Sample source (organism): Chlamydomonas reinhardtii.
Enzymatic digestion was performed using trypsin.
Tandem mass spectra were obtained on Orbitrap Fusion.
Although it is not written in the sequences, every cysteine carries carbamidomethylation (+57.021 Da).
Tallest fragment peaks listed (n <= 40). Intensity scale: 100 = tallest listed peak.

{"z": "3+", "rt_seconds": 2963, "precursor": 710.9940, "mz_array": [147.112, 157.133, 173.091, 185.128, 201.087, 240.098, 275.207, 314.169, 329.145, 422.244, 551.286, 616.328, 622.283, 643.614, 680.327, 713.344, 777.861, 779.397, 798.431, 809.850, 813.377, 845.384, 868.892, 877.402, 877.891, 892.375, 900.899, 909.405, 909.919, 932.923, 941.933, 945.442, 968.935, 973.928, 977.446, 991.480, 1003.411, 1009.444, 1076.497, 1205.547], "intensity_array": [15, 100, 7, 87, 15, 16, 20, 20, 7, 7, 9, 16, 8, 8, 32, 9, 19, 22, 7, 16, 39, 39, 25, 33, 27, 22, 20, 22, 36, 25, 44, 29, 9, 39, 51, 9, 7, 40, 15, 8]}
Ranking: {"LAEQAERYDEM[+15.9949]VEEM[+15.9949]KK": 0.99}
Theoretical neutral mass: 2129.9609 Da
Precursor error: -0.4 ppm
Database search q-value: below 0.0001
Protein match: 14-3-3-like protein (P52908)
Protein positions: 14-30
Protein's organism: Chlamydomonas reinhardtii
Neutral mass: 2129.960 Da
Explained peaks:
y1: 147.112
a2: 157.133
internal AE-CO: 173.091
b2: 185.128
internal AE: 201.087
y2: 275.207
b3: 314.169
internal AEQ: 329.145
y3: 422.244
y4: 551.286
y5-CH4SO: 616.328
y5: 680.327
y12-CH4SO(2+): 777.861
y6: 779.397
y12(2+): 809.850
y13-CH4SO(2+): 813.377
y13(2+): 845.384
y14-CH4SO(2+): 877.402
y14-NH3(2+): 900.899
y14(2+): 909.405
y15-CH4SO(2+): 941.933
y15(2+): 973.928
y16-CH4SO(2+): 977.446
y8-CH4SO: 991.480
y16(2+): 1009.444
b9: 1076.497
b10: 1205.547